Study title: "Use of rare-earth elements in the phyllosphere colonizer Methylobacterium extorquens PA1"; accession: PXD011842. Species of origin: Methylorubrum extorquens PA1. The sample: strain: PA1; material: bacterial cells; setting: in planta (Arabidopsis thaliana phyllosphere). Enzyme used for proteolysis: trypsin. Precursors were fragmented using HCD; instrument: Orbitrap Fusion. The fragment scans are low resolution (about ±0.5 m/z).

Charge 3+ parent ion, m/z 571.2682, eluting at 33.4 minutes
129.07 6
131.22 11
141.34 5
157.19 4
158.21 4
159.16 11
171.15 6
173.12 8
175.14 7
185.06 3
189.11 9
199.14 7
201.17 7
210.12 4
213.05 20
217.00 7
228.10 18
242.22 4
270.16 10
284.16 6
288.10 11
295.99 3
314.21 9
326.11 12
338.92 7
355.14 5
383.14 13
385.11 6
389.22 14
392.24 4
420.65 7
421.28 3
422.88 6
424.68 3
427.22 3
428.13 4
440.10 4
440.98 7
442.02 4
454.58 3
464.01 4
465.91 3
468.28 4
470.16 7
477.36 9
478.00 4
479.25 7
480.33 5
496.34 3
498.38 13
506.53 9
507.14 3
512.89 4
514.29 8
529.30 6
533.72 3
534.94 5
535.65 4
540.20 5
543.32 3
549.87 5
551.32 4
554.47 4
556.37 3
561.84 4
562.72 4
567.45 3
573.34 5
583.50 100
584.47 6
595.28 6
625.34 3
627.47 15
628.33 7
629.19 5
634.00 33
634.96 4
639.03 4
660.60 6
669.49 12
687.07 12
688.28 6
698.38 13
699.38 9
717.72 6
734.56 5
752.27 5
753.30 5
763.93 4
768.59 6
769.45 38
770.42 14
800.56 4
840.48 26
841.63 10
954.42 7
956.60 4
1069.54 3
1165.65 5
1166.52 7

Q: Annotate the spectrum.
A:
175.14 y1+
498.38 y4+
627.47 y5+
314.21 y5++
698.38 y6+
769.45 y7+
840.48 y8+
477.36 y9++
1165.65 y11+
583.50 y11++
389.22 y11+++
634.00 y12++
669.49 y13++
159.16 b2+
157.19 y1-H2O+
529.30 b6-H2O+
131.22 a2+
228.10 b3-H2O+ or y2-H2O+
628.33 y5+ iso1
770.42 y7+ iso1
841.63 y8+ iso1

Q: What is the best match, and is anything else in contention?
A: {"ASSEATPDLAAAEDHAR": "high"}

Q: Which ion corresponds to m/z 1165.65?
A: m/z 1165.65, ion y11+, the last 11 residues (PDLAAAEDHAR), charge 1+.

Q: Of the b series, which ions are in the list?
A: b2.